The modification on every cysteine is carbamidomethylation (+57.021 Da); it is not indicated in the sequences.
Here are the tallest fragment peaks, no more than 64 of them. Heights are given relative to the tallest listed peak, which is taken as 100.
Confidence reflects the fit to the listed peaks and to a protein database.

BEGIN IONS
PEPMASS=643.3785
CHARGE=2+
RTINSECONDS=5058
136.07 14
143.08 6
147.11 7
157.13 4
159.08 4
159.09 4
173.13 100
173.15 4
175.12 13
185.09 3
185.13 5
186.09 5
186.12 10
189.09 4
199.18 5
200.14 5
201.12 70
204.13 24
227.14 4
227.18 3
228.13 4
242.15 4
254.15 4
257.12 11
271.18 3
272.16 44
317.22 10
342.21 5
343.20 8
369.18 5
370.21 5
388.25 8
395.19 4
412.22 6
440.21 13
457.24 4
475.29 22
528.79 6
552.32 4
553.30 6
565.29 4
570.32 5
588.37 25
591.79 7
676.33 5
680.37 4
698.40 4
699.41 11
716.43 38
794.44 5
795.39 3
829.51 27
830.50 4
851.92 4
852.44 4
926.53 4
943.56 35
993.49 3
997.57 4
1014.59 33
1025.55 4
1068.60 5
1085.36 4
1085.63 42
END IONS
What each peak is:
147.11 y1+
204.13 y2+
317.22 y3+
388.25 y4+
475.29 y5+
588.37 y6+
716.43 y7+
829.51 y8+
943.56 y9+
1014.59 y10+
1085.63 y11+
201.12 b2+
272.16 b3+
343.20 b4+
457.24 b5+
570.32 b6+
186.12 y2-H2O+
926.53 y9-NH3+
997.57 y10-NH3+
1068.60 y11-NH3+
254.15 b3-H2O+
440.21 b5-NH3+
552.32 b6-H2O+
553.30 b6-NH3+
680.37 b7-H2O+
794.44 b8-NH3+
173.13 a2+
143.08 int(AA)
157.13 int(LA-CO)
159.08 int(SA)
185.13 int(LA)
186.09 int(AN)
200.14 int(NL-CO)
228.13 int(NL)
242.15 int(LQ)
257.12 int(AAN)
370.21 int(LAAN)
Interpretation: SLAANLQLSALGK
Certainty: 0.99
Close rivals: none close
Mods: none; Elemental formula: C56H100N16O18; Calculated monoisotopic mass: 1284.7402 Da; Precursor error: +1.8 ppm; Bond coverage: 11 of 12; Measured neutral mass: 1284.742 Da

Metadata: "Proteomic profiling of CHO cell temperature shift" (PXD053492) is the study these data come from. Sample source (organism): Cricetulus griseus. Conditions of this sample: strain: CHO-K1 (monoclonal antibody producing); material: cells; medium: SFM-II; treatment: 37 °C (no shift). The digesting enzyme was trypsin. Fragment spectra were generated by HCD and measured on Orbitrap Eclipse.